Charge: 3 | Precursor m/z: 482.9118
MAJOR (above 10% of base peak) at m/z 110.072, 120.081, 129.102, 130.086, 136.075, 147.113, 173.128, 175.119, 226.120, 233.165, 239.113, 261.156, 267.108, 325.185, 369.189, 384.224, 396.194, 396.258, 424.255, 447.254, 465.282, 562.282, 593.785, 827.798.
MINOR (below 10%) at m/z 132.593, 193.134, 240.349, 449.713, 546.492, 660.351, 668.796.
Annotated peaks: 147.113: y(1) +K | 447.254: y(4) +SVN | 562.282: y(5) +D | 396.194: y(10)(3+) | 261.156: b(2) +FI | 593.785: b(10)(2+) | 129.102: y(1)-H2O | 130.086: y(1)-NH3 | 233.165: a(2) | 110.072: immonium H | 120.081: immonium F
Match: FIHETKEDSVNK
How sure: 90%
Intensity explained: 55% | Residues the ladder does not order: F1-I2, H3-E7, S9-V10

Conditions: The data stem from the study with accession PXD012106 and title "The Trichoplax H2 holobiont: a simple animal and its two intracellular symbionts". Sample organism: Trichoplax sp. H2. Recorded for this sample: material: whole animals. Protease used: trypsin. Instrument: Q Exactive, HCD.